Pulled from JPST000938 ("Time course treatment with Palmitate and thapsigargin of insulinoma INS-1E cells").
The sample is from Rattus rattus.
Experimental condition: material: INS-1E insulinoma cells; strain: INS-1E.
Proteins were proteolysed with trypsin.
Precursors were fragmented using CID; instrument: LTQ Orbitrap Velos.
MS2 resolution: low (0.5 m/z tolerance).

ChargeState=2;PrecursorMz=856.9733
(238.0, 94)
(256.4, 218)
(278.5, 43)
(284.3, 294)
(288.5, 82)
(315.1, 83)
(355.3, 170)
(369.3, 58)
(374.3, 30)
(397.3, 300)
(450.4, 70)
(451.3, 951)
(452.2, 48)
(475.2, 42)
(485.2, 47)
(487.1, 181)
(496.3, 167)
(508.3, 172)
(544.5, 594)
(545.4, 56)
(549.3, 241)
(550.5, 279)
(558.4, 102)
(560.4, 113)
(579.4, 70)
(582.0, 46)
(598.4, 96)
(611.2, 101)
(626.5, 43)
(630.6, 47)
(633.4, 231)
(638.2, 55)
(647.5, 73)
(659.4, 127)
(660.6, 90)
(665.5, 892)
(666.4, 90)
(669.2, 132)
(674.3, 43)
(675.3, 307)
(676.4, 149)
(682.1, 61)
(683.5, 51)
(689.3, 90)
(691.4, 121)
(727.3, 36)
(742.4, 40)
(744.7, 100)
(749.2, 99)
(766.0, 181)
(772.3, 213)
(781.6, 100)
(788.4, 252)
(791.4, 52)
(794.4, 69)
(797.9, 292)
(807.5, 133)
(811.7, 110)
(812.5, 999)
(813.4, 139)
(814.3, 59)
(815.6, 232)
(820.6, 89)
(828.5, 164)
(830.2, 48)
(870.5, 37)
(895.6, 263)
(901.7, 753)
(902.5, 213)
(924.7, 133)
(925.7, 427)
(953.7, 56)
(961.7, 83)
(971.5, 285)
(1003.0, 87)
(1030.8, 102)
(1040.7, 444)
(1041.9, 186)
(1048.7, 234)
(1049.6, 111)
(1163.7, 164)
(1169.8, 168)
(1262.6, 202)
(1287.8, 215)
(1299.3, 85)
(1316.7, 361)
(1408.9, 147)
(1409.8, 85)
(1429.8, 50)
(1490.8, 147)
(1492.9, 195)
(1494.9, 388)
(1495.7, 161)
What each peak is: [(451.3, "y1+ +K[+304.2054]"), (550.5, "y2+ +V"), (665.5, "y3+ +D"), (812.5, "y4+ +F"), (925.7, "y5+ +I"), (1040.7, "y6+ +D"), (1169.8, "y7+ +E"), (1316.7, "y8+ +F"), (1429.8, "y9+ +L"), (772.3, "y10++ +I"), (284.3, "b3+ +[+42.0106]-AGI"), (397.3, "b4+ +L"), (544.5, "b5+ +F"), (788.4, "b7+ +ED"), (901.7, "b8+ +I"), (1048.7, "b9+ +F"), (1163.7, "b10+ +D"), (1262.6, "b11+ +V"), (647.5, "y3-H2O+"), (369.3, "a4+"), (452.2, "y1+ isotope"), (545.4, "b5+ isotope"), (666.4, "y3+ isotope"), (813.4, "y4+ isotope"), (1049.6, "b9+ isotope")]
Proposed peptide: [+42.0106]-AGILFEDIFDVK[+304.2054] (confidence 99%)
Calculated mass: 1711.9339 Da; Precursor error: -1.1 ppm; Cleavages seen: 10 of 11; Measured neutral mass: 1711.932 Da